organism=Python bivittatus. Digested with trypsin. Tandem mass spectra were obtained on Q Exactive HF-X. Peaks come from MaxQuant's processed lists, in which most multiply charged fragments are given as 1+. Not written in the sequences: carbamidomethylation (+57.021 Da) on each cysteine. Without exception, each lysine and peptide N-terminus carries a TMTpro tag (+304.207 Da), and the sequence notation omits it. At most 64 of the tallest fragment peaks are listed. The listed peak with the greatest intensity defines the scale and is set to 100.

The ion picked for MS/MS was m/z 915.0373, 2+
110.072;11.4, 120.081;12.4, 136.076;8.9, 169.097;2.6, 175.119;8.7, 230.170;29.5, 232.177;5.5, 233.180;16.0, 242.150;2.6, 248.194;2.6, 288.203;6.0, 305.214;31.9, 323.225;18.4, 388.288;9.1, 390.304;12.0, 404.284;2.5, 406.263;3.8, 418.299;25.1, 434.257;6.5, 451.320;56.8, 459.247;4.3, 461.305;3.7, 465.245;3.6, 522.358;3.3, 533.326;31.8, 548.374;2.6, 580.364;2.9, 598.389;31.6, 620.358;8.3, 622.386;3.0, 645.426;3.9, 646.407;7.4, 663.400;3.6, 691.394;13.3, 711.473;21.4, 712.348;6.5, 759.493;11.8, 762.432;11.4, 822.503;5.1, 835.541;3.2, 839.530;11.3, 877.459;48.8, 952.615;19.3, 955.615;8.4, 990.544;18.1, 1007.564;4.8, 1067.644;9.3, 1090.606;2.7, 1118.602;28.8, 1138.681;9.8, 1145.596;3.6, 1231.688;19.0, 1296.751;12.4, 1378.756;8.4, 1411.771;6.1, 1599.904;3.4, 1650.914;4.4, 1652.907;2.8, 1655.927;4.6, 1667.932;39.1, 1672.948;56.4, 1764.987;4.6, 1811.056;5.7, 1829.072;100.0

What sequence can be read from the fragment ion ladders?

The precursor's neutral mass is 1828.060 Da, given m/z 915.0373 and charge 2+.

y ladder from the C-terminus, baseline water + proton = 19.018:
y1 451.320: +432.302 = K(+304.21)
y2 598.389: +147.069 = F
y3 711.473: +113.084 = L/I
y4 839.530: +128.057 = Q
y5 952.615: +113.085 = L/I
y6 1067.644: +115.029 = D
y7 1138.681: +71.037 = A
y9 1296.751: +158.070 = possibly A + S, or G + T
y10 1411.771: +115.020 = D
Last y -> MH+ (whole peptide): 417.30 = L/I with the terminal +304.21

b ions in order from the N-terminus, measured from a proton (1.007):
b1 418.299: +417.292 = L/I with the terminal +304.21
b2 533.326: +115.027 = D
b3 620.358: +87.032 = S
b4 691.394: +71.036 = A
b5 762.432: +71.038 = A
b6 877.459: +115.027 = D
b7 990.544: +113.085 = L/I
b8 1118.602: +128.058 = Q
b9 1231.688: +113.086 = L/I
b10 1378.756: +147.068 = F
Difference between MH+ less water and the last b ion: 432.30 = K(+304.21)

The matched sequence, IDSAADLQLFK, has a theoretical mass of 1828.059 Da. Telling L from I takes more than these masses.

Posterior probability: 99%
Assignments:
imm(F)	120.081
internal LQ	242.150
intact tag	305.214
a1	390.304
b1	418.299
y1	451.320
b2	533.326
y2	598.389
b3	620.358
a4	663.400
b4	691.394
y3	711.473
b5	762.432
y4-NH3	822.503
y4	839.530
b6	877.459
y5	952.615
b7	990.544
y6	1067.644
a8	1090.606
b8	1118.602
y7	1138.681
b9	1231.688
y9	1296.751
b10	1378.756
y10	1411.771
precursor	1829.072